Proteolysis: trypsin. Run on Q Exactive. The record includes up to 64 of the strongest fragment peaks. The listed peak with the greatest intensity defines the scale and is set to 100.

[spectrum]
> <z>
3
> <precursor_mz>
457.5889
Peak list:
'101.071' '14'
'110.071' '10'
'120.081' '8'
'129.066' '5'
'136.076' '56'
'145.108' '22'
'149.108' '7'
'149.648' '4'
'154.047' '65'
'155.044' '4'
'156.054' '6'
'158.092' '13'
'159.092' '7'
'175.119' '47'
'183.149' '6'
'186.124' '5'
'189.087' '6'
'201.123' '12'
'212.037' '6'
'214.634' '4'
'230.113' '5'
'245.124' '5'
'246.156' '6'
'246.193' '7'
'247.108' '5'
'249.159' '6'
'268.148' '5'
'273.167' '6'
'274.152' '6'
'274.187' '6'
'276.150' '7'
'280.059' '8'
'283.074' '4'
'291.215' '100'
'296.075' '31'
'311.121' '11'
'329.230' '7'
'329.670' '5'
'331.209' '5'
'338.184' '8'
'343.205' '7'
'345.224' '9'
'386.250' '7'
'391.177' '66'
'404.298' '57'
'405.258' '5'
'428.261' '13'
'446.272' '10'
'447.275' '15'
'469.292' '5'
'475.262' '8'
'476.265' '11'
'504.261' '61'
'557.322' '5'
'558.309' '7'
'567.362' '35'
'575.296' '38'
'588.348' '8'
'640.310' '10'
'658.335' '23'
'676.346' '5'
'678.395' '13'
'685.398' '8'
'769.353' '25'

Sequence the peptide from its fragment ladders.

The precursor ion at m/z 457.5889 carries charge 3+, so its neutral mass is 1369.745 Da.

The y series goes from the C-terminus, and its starting value is water plus a proton (19.018):
y1 291.215: +272.197 = K(+144.10)
y2 404.298: +113.083 = L/I
y3 567.362: +163.064 = Y
Going from the last y ion to the whole peptide (MH+): 803.39 = residues not identified by this step

From a start of one proton (1.007), the b ions read from the N-terminal end:
b1 276.150: +275.143 = M with the terminal +144.10
b2 391.177: +115.027 = D
b3 504.261: +113.084 = L/I
b4 575.296: +71.035 = A
b5 676.346: +101.050 = T

b 676.346 plus y 567.362 differs from the neutral mass plus two protons by 128.05 = Q

The peptide assignment is [iTRAQ4plex]-MDLATQYIK[iTRAQ4plex], for which the calculated mass is 1369.752 Da. These steps cannot tell L from I.

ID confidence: 0.99
Fragment matches: 101.071 imm(Q), 136.076 imm(Y), 145.108 intact tag, 230.113 internal TQ, 274.187 y(1)-NH3+, 276.150 b(1)+, 291.215 y(1)+, 391.177 b(2)+, 404.298 y(2)+, 476.265 a(3)+, 504.261 b(3)+, 567.362 y(3)+, 575.296 b(4)+, 658.335 b(5)-H2O+, 676.346 b(5)+, 678.395 y(4)-NH3+